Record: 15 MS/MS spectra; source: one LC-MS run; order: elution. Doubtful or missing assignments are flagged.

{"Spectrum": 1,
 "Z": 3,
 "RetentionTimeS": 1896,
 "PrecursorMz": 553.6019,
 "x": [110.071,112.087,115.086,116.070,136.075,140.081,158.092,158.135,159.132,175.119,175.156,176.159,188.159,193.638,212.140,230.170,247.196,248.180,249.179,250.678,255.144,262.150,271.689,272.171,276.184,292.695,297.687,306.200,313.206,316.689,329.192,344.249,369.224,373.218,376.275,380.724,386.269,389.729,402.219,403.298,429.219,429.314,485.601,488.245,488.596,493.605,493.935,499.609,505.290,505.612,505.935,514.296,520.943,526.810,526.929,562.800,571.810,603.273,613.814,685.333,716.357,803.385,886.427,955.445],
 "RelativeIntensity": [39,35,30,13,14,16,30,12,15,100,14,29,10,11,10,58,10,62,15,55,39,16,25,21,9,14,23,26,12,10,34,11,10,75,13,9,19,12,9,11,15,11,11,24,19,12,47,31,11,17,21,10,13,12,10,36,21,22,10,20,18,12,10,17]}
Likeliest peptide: [TMT6plex]-RRS[Phospho]M[Oxidation]SIDDTPR, probability 95%
Taxon: Homo sapiens
Peak annotations:
175.119  y1
373.218  y3
230.170  tag ion
255.144  y2-NH3
112.087  immonium R-NH3
158.092  y1-NH3
306.200  b3-H3PO4^2+
271.689  b2^2+
488.245  y4
603.273  y5
272.171  y2
386.269  b1
716.357  y6
520.943  prec-H3PO4^3+
803.385  y7
193.638  b1^2+
886.427  y8-CH4SO

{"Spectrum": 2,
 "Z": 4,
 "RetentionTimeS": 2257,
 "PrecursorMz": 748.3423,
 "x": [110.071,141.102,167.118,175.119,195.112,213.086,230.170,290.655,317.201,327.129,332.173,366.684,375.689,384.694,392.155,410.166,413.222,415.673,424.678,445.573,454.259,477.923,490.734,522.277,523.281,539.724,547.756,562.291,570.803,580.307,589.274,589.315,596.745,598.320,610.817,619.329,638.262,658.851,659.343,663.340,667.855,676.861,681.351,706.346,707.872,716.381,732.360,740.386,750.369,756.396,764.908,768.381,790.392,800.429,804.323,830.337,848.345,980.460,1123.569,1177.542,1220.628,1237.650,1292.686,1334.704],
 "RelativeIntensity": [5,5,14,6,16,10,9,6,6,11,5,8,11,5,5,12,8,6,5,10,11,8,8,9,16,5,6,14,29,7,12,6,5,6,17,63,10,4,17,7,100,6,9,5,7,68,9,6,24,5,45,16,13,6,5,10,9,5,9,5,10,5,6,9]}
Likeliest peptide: [TMT6plex]-SHS[Phospho]GTSPDNTAPPPPPPRPQPS[Phospho]HSR, probability 30% or [TMT6plex]-SHSGTS[Phospho]PDNTAPPPPPPRPQPS[Phospho]HSR, probability 20% or [TMT6plex]-SHS[Phospho]GTSPDNTAPPPPPPRPQPSHS[Phospho]R, probability 20% or [TMT6plex]-SHSGTS[Phospho]PDNTAPPPPPPRPQPSHS[Phospho]R, probability 15%
These differ only in where the modification sits.
Taxon: Homo sapiens
Peak annotations (first sequence):
667.855  y12-H3PO4^2+
716.381  y13-H3PO4^2+
619.329  y11-H3PO4^2+
764.908  y14-H3PO4^2+
570.803  y10-H3PO4^2+
768.381  b6-H3PO4
195.112  int PP
523.281  b3-H3PO4
167.118  int PP-CO
790.392  y7-H3PO4
327.129  int PDN
454.259  b2
638.262  b10-H2O^2+
213.086  int PD
230.170  tag ion
848.345  b6-H2O
681.351  b5-H3PO4
522.277  y9-H3PO4^2+
1334.704  y12-H3PO4
490.734  b8-H3PO4^2+
580.307  b4-H3PO4
547.756  b9-H3PO4^2+
317.201  b1
175.119  y1
800.429  y15-H3PO4^2+
290.655  b4-H3PO4^2+
1237.650  y11-H3PO4
596.745  b9^2+
539.724  b8^2+
980.460  b8-H3PO4
424.678  b6-H2O^2+
110.071  immonium H
384.694  b6-H3PO4^2+

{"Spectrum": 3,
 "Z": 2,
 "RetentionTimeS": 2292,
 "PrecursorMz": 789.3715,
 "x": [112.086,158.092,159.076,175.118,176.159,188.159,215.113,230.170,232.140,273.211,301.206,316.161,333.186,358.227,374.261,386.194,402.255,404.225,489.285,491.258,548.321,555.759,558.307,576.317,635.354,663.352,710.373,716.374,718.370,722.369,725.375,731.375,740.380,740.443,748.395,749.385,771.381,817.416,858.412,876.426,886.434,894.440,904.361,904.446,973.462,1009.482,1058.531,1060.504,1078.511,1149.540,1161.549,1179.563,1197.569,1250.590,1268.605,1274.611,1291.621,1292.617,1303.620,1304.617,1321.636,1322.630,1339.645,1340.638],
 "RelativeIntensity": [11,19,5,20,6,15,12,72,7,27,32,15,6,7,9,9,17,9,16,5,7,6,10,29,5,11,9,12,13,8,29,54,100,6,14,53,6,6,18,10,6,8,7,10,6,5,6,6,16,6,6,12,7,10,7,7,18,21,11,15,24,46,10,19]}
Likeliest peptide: [TMT6plex]-ATSSSS[Phospho]GSLSATGR, probability 95%
Taxon: Homo sapiens
Peak annotations:
740.380  prec-H3PO4^2+
230.170  tag ion
731.375  y8-NH3
301.206  b1
576.317  b4
273.211  a1
175.118  y1
158.092  y1-NH3
402.255  b2
1078.511  y12-H3PO4
489.285  b3
316.161  y3-NH3
748.395  y8
1179.563  y13-H3PO4
215.113  y2-NH3
663.352  b5
112.086  immonium R-NH3
558.307  b4-H2O
876.426  b8-H3PO4
904.446  y10-H3PO4
404.225  y4
374.261  a2
548.321  a4
232.140  y2
817.416  y9-H3PO4
333.186  y3
635.354  a5
159.076  int SA
491.258  y5

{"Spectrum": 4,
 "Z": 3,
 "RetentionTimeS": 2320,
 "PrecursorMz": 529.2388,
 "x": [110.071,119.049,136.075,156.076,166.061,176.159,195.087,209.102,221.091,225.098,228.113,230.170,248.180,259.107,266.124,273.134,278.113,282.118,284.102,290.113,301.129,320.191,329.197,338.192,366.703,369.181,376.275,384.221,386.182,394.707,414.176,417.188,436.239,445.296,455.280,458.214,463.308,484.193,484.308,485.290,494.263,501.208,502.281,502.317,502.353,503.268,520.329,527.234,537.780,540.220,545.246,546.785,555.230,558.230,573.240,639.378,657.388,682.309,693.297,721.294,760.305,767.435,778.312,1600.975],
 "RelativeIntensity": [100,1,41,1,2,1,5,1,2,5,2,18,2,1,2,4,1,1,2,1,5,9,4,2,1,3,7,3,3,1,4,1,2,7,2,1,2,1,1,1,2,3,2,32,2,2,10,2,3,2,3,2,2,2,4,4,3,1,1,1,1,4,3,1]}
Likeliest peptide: [Acetyl]-AYHSGYGAHGS[Phospho]K[TMT6plex], probability 99%
Taxon: Homo sapiens
Peak annotations:
110.071  immonium H
136.075  immonium Y
502.317  y3-H3PO4
230.170  tag ion
320.191  y4-H3PO4^2+
376.275  y1
445.296  y2-H3PO4
195.087  int HG
301.129  int YH
225.098  int HS
767.435  y6-H3PO4
414.176  b3
273.134  int YH-CO
639.378  y4-H3PO4
778.312  b7
537.780  y9-H3PO4^2+
386.182  a3
384.221  y6-H3PO4^2+
501.208  b4
369.181  y4^2+
540.220  b5-H2O
558.230  b5
494.263  y8-H3PO4^2+
266.124  int GAH
221.091  int GY
278.113  int GYG
209.102  int AH
760.305  b7-H2O
693.297  a6
259.107  b2-H2O
282.118  int HSG
721.294  b6

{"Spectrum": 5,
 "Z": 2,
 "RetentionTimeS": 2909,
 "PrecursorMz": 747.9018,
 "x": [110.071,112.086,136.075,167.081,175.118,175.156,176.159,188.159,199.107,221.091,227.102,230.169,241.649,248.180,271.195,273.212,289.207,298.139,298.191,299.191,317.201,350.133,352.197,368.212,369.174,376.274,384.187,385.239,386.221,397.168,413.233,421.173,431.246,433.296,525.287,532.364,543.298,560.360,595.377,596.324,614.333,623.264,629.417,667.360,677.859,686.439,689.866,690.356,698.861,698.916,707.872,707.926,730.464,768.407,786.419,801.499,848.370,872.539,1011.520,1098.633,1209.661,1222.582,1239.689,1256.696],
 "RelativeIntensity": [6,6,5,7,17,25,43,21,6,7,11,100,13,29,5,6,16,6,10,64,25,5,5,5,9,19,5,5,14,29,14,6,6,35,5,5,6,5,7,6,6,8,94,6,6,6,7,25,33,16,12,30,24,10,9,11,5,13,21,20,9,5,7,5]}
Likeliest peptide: [TMT6plex]-S[Phospho]PEAATPVGK[TMT6plex], probability 99%
Taxon: Homo sapiens
Peak annotations:
230.169  tag ion
629.417  y4
433.296  y2
397.168  b1
730.464  y5
1098.633  y9
376.274  y1
698.916  prec-H3PO4^2+
872.539  y7
801.499  y6
768.407  b6-H3PO4
369.174  a1
623.264  b3
596.324  b4-H3PO4
298.139  int PEA
667.360  b5-H3PO4
525.287  b3-H3PO4
532.364  y3
848.370  b6-H2O

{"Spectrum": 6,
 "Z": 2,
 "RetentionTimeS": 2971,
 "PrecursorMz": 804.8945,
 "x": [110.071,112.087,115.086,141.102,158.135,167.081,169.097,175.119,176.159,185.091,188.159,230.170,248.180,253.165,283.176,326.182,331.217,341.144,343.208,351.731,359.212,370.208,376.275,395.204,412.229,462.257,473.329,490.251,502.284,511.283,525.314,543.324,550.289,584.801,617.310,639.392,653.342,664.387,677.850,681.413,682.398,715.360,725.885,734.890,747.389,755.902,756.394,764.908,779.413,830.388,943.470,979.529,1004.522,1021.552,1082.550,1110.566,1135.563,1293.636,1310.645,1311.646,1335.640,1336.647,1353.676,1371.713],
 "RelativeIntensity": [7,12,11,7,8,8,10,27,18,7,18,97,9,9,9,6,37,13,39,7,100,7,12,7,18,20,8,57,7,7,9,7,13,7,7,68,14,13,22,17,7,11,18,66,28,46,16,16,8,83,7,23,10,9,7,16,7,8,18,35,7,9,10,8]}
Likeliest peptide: [TMT6plex]-EMPQDLRS[Phospho]PAR, probability 99%
Taxon: Homo sapiens
Peak annotations:
359.212  b1
230.170  tag ion
830.388  b5
490.251  b2
755.902  prec-H3PO4^2+
343.208  y3
331.217  a1
175.119  y1
462.257  a2
412.229  y4-H3PO4
681.413  y6-H3PO4
550.289  b7^2+
341.144  int PQD
112.087  immonium R-NH3
715.360  b4
169.097  int PA
1021.552  y9-H3PO4
1082.550  b7-NH3
584.801  b8-H3PO4^2+
511.283  y9-H3PO4^2+
141.102  int PA-CO
943.470  b6
326.182  y3-NH3

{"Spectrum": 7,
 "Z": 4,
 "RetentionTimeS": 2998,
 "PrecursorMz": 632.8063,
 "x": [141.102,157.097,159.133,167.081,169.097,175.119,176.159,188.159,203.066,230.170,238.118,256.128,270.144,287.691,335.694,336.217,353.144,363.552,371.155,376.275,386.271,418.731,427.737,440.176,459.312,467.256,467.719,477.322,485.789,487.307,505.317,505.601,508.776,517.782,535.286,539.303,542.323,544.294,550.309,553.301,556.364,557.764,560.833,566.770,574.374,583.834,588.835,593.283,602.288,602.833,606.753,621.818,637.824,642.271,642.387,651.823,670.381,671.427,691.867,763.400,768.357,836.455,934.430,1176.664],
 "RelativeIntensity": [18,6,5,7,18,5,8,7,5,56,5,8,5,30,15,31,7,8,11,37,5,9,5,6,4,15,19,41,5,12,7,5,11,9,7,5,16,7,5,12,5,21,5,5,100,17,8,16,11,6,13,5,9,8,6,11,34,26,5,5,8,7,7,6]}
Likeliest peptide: [TMT6plex]-RSS[Phospho]QPS[Phospho]PTAVPASDSPPTK[TMT6plex], probability 50% or [TMT6plex]-RS[Phospho]SQPS[Phospho]PTAVPASDSPPTK[TMT6plex], probability 40%
These differ only in where the modification sits.
Taxon: Homo sapiens
Peak annotations (first sequence):
574.374  y3
230.170  tag ion
477.322  y2
376.275  y1
670.381  b4-H3PO4
336.217  y4^2+
287.691  y3^2+
671.427  y4
467.719  b6-H3PO4^2+
169.097  int PA
141.102  int PA-CO
542.323  b3-H3PO4
335.694  b4-H3PO4^2+
606.753  b8-H2O^2+
651.823  b10-H3PO4^2+
602.288  b9-H3PO4^2+
371.155  int PASD
256.128  int PAS
642.271  b9-H2O^2+
768.357  b4
934.430  b6-H3PO4
386.271  b1
238.118  int PAS-H2O
270.144  int PTA
566.770  b8-H3PO4^2+
203.066  int SD
691.867  y12-NH3^2+
556.364  y3-H2O
459.312  y2-H2O

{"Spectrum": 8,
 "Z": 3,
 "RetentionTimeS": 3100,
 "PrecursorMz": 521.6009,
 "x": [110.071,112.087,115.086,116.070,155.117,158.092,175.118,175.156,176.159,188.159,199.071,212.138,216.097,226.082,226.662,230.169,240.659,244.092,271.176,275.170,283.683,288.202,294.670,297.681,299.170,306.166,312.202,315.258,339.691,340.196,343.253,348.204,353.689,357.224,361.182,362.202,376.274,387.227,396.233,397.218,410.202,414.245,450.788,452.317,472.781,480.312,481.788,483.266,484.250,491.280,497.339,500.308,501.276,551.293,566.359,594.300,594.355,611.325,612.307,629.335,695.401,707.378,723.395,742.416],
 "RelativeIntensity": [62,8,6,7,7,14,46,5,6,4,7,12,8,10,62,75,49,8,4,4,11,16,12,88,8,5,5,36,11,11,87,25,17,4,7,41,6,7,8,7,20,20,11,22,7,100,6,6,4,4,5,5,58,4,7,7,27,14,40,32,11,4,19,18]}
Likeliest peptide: [TMT6plex]-LHNELQSGS[Phospho]LR, probability 95%
Taxon: Homo sapiens
Peak annotations:
480.312  b2
297.681  b3^2+
343.253  b1
230.169  tag ion
110.071  immonium H
501.276  y5-H3PO4
240.659  b2^2+
175.118  y1
362.202  b4^2+
315.258  a1
629.335  y6-H3PO4
594.355  b3
452.317  a2
414.245  y4-H3PO4
723.395  b4
742.416  y7-H3PO4
353.689  b4-NH3^2+
288.202  y2
158.092  y1-NH3
695.401  a4
226.082  int NE-H2O
112.087  immonium R-NH3
244.092  int NE
216.097  int QS
566.359  a3
357.224  y3-H3PO4
271.176  y2-NH3

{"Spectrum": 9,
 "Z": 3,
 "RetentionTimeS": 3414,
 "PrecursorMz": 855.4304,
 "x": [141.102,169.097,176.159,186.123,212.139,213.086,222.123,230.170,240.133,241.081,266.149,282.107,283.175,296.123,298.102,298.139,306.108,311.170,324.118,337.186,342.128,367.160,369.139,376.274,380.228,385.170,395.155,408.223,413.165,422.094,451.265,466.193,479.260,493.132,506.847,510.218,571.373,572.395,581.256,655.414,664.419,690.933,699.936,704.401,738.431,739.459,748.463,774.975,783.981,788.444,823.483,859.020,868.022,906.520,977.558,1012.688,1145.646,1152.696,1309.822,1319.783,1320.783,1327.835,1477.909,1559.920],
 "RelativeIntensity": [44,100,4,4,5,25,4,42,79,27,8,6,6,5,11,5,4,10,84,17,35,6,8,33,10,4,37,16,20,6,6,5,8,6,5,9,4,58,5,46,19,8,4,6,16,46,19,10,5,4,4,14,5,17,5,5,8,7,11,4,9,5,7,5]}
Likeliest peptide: [Acetyl]-S[Phospho]ETAPAAPAAPAPAEK[TMT6plex]T[Phospho]PVK[TMT6plex], probability 90% or [Acetyl]-SET[Phospho]APAAPAAPAPAEK[TMT6plex]T[Phospho]PVK[TMT6plex], probability 5%
These differ only in where the modification sits.
Taxon: Homo sapiens
Peak annotations (first sequence):
240.133  int APA
572.395  y3
655.414  y8-H3PO4^2+
739.459  y10-H3PO4^2+
230.170  tag ion
342.128  b3-H3PO4
376.274  y1
241.081  b2-H3PO4
413.165  b4-H3PO4
337.186  int PAAP
408.223  int PAAPA
859.020  y13-H3PO4^2+
1309.822  y8-H3PO4
311.170  int APAA
774.975  y11-H3PO4^2+
510.218  b5-H3PO4
690.933  y9-H3PO4^2+
266.149  int PAP
479.260  int PAAPAA
1477.909  y10-H3PO4
704.401  y8^2+
422.094  b3-H2O
493.132  b4-H2O
1012.688  y5-H3PO4
581.256  b6-H3PO4
506.847  y5-H3PO4^2+
298.139  int PAE
823.483  int PAPAEK[TMT6plex]
788.444  y10^2+
571.373  y6-H3PO4^2+

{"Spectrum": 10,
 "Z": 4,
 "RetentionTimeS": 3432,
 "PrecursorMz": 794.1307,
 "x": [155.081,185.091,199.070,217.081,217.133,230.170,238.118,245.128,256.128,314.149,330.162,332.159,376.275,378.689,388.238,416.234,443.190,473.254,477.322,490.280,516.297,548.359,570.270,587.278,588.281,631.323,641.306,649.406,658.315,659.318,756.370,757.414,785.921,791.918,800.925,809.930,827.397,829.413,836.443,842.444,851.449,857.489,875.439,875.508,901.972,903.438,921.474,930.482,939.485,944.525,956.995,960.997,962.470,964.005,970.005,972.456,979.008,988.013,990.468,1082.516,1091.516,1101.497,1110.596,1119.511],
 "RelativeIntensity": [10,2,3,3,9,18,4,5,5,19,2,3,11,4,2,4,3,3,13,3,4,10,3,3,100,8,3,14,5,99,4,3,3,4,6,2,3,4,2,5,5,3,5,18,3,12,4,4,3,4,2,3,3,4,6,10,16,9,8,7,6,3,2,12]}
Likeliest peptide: [TMT6plex]-GEGDAPFSEPGTTSTQRPSS[Phospho]PETATK[TMT6plex], probability 90% or [TMT6plex]-GEGDAPFSEPGTTSTQRPS[Phospho]SPETATK[TMT6plex], probability 5%
These differ only in where the modification sits.
Taxon: Homo sapiens
Peak annotations (first sequence):
588.281  b4
659.318  b5
314.149  int PFS-H2O
875.508  y6
230.170  tag ion
979.008  y17-H3PO4^2+
649.406  y4
477.322  y2
1119.511  b9
903.438  b7
376.275  y1
155.081  int PG
548.359  y3
972.456  b8-H2O
217.133  int PF-CO
990.468  b8
631.323  a5
1091.516  a9
800.925  y13-H3PO4^2+
245.128  int PF
851.449  y14-H3PO4^2+
875.439  a7
256.128  int PGT
944.525  y7-H3PO4
238.118  int PGT-H2O
416.234  b2
930.482  y16-H3PO4^2+
756.370  b6
1101.497  b9-H2O
473.254  b3
641.306  b5-H2O
757.414  y12-H3PO4^2+
962.470  a8
199.070  int SE-H2O
570.270  b4-H2O
332.159  int PFS
901.972  y15-H3PO4^2+
857.489  y6-H2O
217.081  int SE
388.238  a2
185.091  int PS

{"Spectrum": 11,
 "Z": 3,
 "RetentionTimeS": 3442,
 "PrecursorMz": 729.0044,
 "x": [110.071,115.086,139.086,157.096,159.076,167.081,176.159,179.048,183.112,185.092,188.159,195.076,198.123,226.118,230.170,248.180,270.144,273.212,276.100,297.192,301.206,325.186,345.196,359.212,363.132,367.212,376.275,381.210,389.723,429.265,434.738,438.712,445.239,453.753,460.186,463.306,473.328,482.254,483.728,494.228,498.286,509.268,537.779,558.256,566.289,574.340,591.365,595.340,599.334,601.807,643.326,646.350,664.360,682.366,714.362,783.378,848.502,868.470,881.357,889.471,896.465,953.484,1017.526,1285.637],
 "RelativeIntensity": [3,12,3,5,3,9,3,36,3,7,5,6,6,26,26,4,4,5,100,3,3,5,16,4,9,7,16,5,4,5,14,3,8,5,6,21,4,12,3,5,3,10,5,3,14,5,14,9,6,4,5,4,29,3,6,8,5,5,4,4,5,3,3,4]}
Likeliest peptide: [TMT6plex]-AQS[Phospho]TDS[Phospho]LGTSGSLQSK[TMT6plex], probability 50% or [TMT6plex]-AQST[Phospho]DS[Phospho]LGTSGSLQSK[TMT6plex], probability 20% or [TMT6plex]-AQS[Phospho]TDSLGTS[Phospho]GSLQSK[TMT6plex], probability 5%
These differ only in where the modification sits.
Peak annotations (first sequence):
230.170  tag ion
463.306  y2
376.275  y1
591.365  y3
714.362  b5-H3PO4
599.334  b4-H3PO4
429.265  b2
574.340  y3-NH3
848.502  y6
273.212  a1
881.357  b6-H3PO4
301.206  b1
498.286  b3-H3PO4

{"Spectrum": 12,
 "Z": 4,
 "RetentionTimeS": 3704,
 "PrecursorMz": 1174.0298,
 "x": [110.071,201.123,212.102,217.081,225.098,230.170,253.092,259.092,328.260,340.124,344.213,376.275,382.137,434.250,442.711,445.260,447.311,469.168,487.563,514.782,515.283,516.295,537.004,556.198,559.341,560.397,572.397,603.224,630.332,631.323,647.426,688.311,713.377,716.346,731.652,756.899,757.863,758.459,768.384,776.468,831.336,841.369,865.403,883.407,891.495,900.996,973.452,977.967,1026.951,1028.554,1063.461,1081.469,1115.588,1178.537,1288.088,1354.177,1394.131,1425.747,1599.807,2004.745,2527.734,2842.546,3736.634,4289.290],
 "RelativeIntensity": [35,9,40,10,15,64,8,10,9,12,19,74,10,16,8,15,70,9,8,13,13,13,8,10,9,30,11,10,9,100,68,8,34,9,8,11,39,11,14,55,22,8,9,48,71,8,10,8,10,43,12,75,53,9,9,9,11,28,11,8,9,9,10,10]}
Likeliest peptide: [TMT6plex]-NTADHDES[Phospho]PPRT[Phospho]PTGNAPSSESDIDISSPNVSHDESIAK[TMT6plex], probability 60% or [TMT6plex]-NTADHDES[Phospho]PPRTPT[Phospho]GNAPSSESDIDISSPNVSHDESIAK[TMT6plex], probability 20%
These differ only in where the modification sits.
Peak annotations (first sequence):
631.323  b4
1081.469  b8-H3PO4
376.275  y1
891.495  y6
447.311  y2
647.426  y4
230.170  tag ion
776.468  y5
1115.588  y8
883.407  b6
1028.554  y7
212.102  int PN
110.071  immonium H
713.377  y11^2+
560.397  y3
1425.747  y11
344.213  b1
445.260  b2
225.098  int SH
768.384  b5
516.295  b3
515.283  y7^2+ M+1
514.782  y7^2+
340.124  int SHD
758.459  y5-H2O
756.899  y12^2+
1599.807  y13
382.137  int HDE
603.224  int PSSESD
1026.951  b17-H3PO4^2+
217.081  int SE
469.168  int SHDE
716.346  b11-H3PO4^2+
865.403  b6-H2O
201.123  int IS
253.092  int DH

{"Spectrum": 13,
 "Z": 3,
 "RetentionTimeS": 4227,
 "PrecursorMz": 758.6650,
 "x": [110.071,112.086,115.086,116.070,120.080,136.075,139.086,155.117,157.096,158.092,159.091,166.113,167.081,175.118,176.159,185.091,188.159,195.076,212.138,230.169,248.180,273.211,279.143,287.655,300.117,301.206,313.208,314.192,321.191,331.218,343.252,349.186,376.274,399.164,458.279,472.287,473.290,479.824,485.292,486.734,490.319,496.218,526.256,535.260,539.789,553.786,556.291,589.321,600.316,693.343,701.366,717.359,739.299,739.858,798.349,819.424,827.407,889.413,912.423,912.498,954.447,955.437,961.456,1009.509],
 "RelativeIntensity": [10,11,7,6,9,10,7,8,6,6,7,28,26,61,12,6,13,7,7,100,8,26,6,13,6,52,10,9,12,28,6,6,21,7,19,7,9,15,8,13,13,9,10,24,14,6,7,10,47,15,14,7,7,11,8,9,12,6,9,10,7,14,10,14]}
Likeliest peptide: [TMT6plex]-APSDTGS[Phospho]LS[Phospho]PPWDQDRR, probability 95%
Taxon: Homo sapiens
Peak annotations:
230.169  tag ion
175.118  y1
301.206  b1
600.316  b4
331.218  y2
166.113  y2^2+
167.081  int PS-H2O
273.211  a1
535.260  y8^2+
701.366  b5
955.437  y7-NH3
287.655  y4^2+
486.734  y7^2+
827.407  b7-H3PO4
112.086  immonium R-NH3
526.256  y8-H2O^2+
313.208  y2-H2O
314.192  y2-NH3
496.218  int PPWD
485.292  b3
798.349  int PWDQDR
556.291  y4-H2O
399.164  int PWD
954.447  y7-H2O
159.091  immonium W
739.299  int PPWDQD
279.143  y4-NH3^2+
185.091  int PS
158.092  y1-NH3
300.117  int PSD
157.096  int PS-CO

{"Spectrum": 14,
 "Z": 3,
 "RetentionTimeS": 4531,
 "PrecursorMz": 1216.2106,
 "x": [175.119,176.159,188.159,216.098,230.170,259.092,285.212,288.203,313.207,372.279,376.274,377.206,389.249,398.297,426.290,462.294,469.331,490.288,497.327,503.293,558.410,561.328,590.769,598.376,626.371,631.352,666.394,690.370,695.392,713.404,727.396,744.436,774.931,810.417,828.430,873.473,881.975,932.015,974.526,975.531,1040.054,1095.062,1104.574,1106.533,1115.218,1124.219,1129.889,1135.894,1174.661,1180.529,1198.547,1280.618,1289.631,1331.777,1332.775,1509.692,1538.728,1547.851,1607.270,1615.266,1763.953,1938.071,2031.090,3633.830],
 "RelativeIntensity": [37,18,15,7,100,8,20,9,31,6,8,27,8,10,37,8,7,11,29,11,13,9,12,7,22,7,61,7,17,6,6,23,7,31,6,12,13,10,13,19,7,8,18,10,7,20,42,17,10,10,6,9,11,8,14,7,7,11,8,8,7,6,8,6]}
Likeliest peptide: [TMT6plex]-M[Oxidation]LAES[Phospho]DESGDEES[Phospho]VSQTDK[TMT6plex]TELQNTLR, probability 75% or [TMT6plex]-M[Oxidation]LAES[Phospho]DES[Phospho]GDEESVSQTDK[TMT6plex]TELQNTLR, probability 10% or [TMT6plex]-M[Oxidation]LAES[Phospho]DESGDEESVS[Phospho]QTDK[TMT6plex]TELQNTLR, probability 5%
These differ only in where the modification sits.
Taxon: Homo sapiens
Peak annotations (first sequence):
230.170  tag ion
666.394  y9^2+
175.119  y1
426.290  b2-CH4SO
497.327  b3-CH4SO
377.206  b1
744.436  y6
626.371  b4-CH4SO
974.526  y8
881.975  y13^2+
873.473  y7
490.288  b2
1547.851  y11
503.293  y4
288.203  y2
561.328  b3
462.294  a2
389.249  y3
1331.777  y9
1095.062  y17-H3PO4^2+
631.352  y5
690.370  b4

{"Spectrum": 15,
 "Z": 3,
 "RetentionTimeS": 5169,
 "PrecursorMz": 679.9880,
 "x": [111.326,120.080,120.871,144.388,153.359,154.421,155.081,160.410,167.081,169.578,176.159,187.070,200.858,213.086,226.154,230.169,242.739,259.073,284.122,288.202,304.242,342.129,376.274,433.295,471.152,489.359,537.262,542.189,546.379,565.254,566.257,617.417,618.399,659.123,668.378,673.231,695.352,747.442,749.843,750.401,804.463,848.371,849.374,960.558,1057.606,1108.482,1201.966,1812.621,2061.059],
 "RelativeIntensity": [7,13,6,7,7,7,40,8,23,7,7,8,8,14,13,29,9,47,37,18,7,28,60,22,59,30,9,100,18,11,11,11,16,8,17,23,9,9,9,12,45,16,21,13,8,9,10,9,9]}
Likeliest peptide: [Acetyl]-S[Phospho]M[Oxidation]PDAMPLPGVGEELK[TMT6plex], probability 99%
Taxon: Homo sapiens
Peak annotations:
542.189  b5-H3PO4
376.274  y1
471.152  b4-H3PO4
259.073  b2-H3PO4
804.463  y5
155.081  int PG
284.122  int PDA
489.359  y2
230.169  tag ion
673.231  b6-H3PO4
618.399  y3
213.086  int PD
960.558  y7
747.442  y4
187.070  int DA
1057.606  y8

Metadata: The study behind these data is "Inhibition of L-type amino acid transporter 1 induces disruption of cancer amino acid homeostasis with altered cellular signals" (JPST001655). Sampled organism(s): Homo sapiens. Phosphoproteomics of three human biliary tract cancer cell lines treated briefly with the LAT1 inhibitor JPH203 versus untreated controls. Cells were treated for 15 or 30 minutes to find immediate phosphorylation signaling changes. Conditions of this sample: material: biliary tract cancer cells; strain: KKU-055; time: 30 min; extract: Fe(III)-IMAC phosphopeptide enrichment. Proteins were proteolysed with trypsin. Measured on Q Exactive.